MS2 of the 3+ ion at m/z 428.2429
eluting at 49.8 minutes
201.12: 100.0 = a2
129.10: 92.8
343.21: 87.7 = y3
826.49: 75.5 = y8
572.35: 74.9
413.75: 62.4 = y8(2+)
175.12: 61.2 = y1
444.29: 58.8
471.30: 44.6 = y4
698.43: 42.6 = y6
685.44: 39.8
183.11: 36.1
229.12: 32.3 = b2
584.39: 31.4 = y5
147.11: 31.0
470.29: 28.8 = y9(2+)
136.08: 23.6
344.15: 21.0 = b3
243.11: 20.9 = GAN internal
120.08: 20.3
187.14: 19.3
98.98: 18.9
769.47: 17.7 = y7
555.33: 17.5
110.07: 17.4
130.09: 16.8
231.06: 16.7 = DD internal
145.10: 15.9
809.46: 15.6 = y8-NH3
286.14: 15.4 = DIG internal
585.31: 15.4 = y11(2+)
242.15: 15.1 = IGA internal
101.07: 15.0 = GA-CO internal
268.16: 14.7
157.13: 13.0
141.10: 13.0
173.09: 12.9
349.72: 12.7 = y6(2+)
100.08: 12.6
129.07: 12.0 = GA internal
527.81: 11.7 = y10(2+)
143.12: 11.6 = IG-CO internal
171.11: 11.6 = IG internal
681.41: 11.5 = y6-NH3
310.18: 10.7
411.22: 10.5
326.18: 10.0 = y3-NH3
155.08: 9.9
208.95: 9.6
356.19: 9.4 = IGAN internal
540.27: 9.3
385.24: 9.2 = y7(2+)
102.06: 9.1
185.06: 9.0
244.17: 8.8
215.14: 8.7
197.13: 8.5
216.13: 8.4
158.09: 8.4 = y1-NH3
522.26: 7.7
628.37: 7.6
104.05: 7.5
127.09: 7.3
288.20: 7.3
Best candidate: LDDIGANLKPAR (confidence 0.99)
Mods: none
Monoisotopic mass: 1281.7041 Da
Backbone bonds with an ion: 10 of 11
Protein match: Bifunctional epoxide hydrolase 2 (EPHX2, P34913)
Position in protein: 183-194
Order not shown by the fragments: P10-A11

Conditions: The analysed material came from Homo sapiens. Conditions of this sample: material: colon mucosa biopsy (sigmoid); clinical group: healthy control; method: nanoLC C18, Q Exactive Plus, positive DDA, label-free. Fragmentation used: HCD.